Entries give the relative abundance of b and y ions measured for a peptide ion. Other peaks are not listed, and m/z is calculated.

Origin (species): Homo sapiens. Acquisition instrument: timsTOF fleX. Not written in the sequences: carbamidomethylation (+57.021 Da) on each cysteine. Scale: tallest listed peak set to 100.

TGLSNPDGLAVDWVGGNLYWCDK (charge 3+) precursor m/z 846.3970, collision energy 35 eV
422.170 27 y3
556.745 100 y9 2+
608.250 56 y4
685.315 68 b7
699.319 52 y11 2+
742.337 73 b8
771.313 39 y5
855.421 85 b9
884.397 41 y6
898.427 52 y15 2+
926.458 89 b10
998.440 13 y7
1025.526 79 b11
1055.462 48 y8
1112.483 59 y9
1140.553 27 b12
1326.632 63 b13

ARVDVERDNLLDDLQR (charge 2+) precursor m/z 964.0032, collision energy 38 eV
416.262 40 y3
531.289 96 y4
826.453 38 b7
872.484 85 y7
941.480 100 b8
1396.718 52 b12

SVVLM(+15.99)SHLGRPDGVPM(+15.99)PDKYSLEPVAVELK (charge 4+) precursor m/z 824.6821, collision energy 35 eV
378.237 91 y7 2+
488.308 26 y4
559.345 70 y5
633.328 75 b6
654.840 91 b12 2+
688.395 43 y12 2+
755.466 16 y7
854.929 100 b16 2+
883.471 51 b8
884.509 43 y8
994.524 58 y18 2+
997.593 24 y9
1025.016 70 b19 2+
1084.625 55 y10
1100.564 25 y20 2+